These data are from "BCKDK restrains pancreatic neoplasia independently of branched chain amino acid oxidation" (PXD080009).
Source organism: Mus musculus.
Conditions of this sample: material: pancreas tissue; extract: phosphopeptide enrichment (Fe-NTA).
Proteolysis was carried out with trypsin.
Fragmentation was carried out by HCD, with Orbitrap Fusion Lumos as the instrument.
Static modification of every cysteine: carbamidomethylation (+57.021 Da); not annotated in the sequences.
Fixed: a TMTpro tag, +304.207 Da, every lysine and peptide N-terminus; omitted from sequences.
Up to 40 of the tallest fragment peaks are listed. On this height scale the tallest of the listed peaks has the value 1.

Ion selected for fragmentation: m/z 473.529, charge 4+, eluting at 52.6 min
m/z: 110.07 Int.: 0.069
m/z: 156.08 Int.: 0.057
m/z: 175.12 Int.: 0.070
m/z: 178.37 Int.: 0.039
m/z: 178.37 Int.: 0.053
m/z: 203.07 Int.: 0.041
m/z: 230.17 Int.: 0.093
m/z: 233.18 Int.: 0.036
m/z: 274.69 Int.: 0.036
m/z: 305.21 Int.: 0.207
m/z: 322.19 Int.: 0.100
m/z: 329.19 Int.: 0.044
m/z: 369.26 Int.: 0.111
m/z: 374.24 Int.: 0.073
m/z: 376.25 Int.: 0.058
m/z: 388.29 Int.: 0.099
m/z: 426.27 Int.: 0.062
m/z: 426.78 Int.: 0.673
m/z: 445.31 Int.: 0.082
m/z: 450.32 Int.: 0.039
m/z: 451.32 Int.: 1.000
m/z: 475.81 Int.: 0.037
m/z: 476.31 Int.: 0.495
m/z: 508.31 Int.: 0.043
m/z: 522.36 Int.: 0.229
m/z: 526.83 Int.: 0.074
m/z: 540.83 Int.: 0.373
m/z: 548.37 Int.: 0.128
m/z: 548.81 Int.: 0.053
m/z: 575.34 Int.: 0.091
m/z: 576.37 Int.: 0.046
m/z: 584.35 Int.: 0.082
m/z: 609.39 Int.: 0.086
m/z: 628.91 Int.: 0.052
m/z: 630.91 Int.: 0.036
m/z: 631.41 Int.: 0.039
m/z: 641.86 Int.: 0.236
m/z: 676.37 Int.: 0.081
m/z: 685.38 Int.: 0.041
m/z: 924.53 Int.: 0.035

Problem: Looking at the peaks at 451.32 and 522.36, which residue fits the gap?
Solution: It works out to 71.04, which fits alanine (A) (residue mass 71.04).

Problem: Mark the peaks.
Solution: 203.07 = internal-SD | 305.21 = whole tag | 369.26 = b1(2+) | 426.78 = b2(2+) | 451.32 = y1 | 476.31 = b3(2+) | 522.36 = y2 | 540.83 = b4(2+) | 575.34 = b5-H2O(2+) | 584.35 = b5(2+) | 609.39 = y3 | 641.86 = b6(2+) | 676.37 = b7-H2O(2+) | 685.38 = b7(2+)

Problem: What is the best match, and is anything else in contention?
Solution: KDVESDSAK [confident]

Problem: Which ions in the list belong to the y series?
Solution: y1, y2 and y3.

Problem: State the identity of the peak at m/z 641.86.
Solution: Assignment for m/z 641.86: b6(2+), i.e. the first 6 residues (KDVESD), charge 2+.